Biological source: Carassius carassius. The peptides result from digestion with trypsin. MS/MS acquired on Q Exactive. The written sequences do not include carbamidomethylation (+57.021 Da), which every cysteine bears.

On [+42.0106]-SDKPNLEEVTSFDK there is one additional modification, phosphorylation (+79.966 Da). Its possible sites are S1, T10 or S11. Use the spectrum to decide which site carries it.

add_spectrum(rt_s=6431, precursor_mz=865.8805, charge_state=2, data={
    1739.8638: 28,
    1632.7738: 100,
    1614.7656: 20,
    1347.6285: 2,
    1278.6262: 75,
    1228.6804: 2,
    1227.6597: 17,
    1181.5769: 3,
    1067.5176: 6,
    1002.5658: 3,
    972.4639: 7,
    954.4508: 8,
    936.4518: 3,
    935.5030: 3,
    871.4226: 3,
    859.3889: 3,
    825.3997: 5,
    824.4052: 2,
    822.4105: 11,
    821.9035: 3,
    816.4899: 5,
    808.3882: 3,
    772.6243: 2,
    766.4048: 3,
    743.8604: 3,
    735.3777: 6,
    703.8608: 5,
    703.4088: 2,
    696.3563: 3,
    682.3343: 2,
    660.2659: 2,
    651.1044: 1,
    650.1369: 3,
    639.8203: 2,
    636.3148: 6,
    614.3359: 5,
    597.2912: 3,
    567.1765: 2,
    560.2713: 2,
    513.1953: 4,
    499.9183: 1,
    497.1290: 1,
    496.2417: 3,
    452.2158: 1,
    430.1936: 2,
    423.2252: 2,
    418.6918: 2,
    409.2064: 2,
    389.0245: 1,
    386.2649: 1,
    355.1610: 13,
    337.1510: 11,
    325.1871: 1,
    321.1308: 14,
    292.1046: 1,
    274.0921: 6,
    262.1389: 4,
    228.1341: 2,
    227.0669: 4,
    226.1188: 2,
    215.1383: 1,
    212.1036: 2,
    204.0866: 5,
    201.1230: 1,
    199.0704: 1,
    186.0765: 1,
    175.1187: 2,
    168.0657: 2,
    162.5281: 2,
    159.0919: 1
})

Ion(s) y8 at 954.4508, y9 at 1067.5176 and y11 at 1278.6262: match for S1, no match for T10. Ion(s) y8 at 954.4508, y9 at 1067.5176 and y11 at 1278.6262: match for S1, no match for S11. S1 carries the modification: [+42.0106]-S[+79.9663]DKPNLEEVTSFDK.

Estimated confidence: 99%
Peak identities: 1278.6262 is y11; 355.1610 is b3-H3PO4; 954.4508 is y8; 1067.5176 is y9; 825.3997 is y7; 703.8608 is y12++; 262.1389 is y2; 227.0669 is b2-H3PO4; 808.3882 is b7-H3PO4; 1181.5769 is y10; 696.3563 is y6; 496.2417 is y4; 597.2912 is y5; 409.2064 is y3; 639.8203 is y11++; 452.2158 is b4-H3PO4; 325.1871 is int. PNL